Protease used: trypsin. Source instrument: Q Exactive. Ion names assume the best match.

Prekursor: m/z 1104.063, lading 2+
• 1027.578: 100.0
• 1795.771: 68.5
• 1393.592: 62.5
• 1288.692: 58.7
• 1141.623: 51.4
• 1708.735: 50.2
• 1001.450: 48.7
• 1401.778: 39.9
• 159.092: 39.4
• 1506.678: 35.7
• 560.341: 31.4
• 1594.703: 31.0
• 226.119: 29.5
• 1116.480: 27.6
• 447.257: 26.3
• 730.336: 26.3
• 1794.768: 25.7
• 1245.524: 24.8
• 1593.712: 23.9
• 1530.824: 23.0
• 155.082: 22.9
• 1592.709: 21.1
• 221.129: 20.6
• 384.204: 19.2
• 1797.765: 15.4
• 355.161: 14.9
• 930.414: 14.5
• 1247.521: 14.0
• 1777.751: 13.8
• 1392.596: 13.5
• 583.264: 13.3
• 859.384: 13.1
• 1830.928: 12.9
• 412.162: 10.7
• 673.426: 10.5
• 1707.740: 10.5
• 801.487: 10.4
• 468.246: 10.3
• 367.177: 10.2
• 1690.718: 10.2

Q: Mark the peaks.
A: 1027.578 -> y9 | 1288.692 -> y11 | 1141.623 -> y10 | 1401.778 -> y12 | 159.092 -> immonium W | 560.341 -> y5 | 447.257 -> y4 | 1530.824 -> y13 | 221.129 -> a2 | 355.161 -> internal-PEQ | 1830.928 -> y16 | 673.426 -> y6 | 801.487 -> y7 | 468.246 -> internal-PEQI

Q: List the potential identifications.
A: TFQGGWELFNPEQILTQAK 0.99

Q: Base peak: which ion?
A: The m/z 1027.578 peak is y9, meaning the last 9 residues (PEQILTQAK), charge 1+.

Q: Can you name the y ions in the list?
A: y4, y5, y6, y7, y9, y10, y11, y12, y13 and y16.